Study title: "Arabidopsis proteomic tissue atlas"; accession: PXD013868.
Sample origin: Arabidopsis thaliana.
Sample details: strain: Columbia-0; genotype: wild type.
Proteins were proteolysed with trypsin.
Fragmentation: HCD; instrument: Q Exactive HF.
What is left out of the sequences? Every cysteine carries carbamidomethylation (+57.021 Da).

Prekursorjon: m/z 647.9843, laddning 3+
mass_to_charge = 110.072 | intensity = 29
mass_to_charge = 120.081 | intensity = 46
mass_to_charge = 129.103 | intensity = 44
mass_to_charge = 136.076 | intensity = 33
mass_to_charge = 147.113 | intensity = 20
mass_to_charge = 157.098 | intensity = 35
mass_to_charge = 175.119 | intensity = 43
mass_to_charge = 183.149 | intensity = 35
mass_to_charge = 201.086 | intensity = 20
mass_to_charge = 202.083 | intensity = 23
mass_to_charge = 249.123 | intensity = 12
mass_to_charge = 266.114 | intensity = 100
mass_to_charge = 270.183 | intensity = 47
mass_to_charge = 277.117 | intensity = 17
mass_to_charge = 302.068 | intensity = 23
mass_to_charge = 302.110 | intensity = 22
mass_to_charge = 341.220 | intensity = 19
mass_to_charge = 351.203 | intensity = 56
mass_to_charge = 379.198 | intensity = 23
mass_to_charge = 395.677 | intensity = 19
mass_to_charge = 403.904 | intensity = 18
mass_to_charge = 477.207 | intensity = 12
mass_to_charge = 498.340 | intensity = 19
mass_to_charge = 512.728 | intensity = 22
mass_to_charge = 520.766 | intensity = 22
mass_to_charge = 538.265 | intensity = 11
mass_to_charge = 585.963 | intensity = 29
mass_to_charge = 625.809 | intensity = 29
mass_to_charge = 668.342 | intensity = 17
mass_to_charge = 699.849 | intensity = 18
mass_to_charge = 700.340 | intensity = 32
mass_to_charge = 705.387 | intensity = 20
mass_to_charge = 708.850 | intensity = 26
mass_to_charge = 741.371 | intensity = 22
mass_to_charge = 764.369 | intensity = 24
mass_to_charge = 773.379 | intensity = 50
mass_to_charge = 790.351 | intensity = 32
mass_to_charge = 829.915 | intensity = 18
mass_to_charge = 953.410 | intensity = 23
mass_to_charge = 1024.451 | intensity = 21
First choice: EGPLEQFTHEM[+15.9949]EPLLR [90%]
Chemical formula: C85H132N22O28S | Calculated mass: 1940.9302 Da | Mass error: +0.4 ppm | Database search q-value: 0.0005 | Observed mass: 1940.931 Da | Stretches of unproven order: E1-G2, Q6-T8, H9-E12, P13-L15
Peak labels:
110.072  imm. H
120.081  imm. F
175.119  y1
266.114  b3-H2O
379.198  b4-H2O
498.340  y4
520.766  y8(2+)
585.963  y14(3+)
699.849  y11-H2O(2+)
700.340  y11-NH3(2+)
708.850  y11(2+)
741.371  y12-CH4SO(2+)
764.369  y12-H2O(2+)
773.379  y12(2+)
829.915  y13(2+)